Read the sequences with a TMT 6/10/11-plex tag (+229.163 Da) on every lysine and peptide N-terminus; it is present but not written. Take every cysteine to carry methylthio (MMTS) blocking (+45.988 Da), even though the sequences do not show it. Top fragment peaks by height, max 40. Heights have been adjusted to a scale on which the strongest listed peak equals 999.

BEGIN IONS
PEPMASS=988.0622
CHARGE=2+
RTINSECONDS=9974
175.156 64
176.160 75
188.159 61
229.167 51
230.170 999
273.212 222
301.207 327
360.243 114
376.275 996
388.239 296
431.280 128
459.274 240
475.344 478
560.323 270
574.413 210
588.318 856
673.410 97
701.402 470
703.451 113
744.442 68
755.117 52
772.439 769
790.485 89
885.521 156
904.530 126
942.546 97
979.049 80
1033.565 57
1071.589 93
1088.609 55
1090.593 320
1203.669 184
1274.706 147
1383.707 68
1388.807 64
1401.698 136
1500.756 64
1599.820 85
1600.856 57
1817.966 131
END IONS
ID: ASAELALGENSEVVK - 0.99
Mods: only the fixed ones
Measured neutral mass: 1974.110 Da
Interpreted peaks: y1 (376.28) | y2 (475.34) | y3 (574.41) | y4 (703.45) | y5 (790.49) | y6 (904.53) | y7 (1033.57) | y8 (1090.59) | y9 (1203.67) | y10 (1274.71) | b1 (301.21) | b2 (388.24) | b3 (459.27) | b4 (588.32) | b5 (701.40) | b6 (772.44) | b7 (885.52) | b8 (942.55) | b9 (1071.59) | b12 (1401.70) | b13 (1500.76) | b14 (1599.82) | b12-H2O (1383.71) | a1 (273.21) | a2 (360.24) | a3 (431.28) | a4 (560.32) | a5 (673.41) | a6 (744.44) | parent-H2O^2+ (979.05) | cleaved tag (230.17)

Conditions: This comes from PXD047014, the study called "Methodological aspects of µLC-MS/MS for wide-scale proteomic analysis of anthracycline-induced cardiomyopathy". The material is from Oryctolagus cuniculus. Conditions of this sample: strain: New Zealand White; material: left ventricular myocardium; tmt channels: daunorubicin-treated and saline control, 3 animals each. The sample was digested using trypsin. Instrument used: Q Exactive. Fragmentation used: HCD.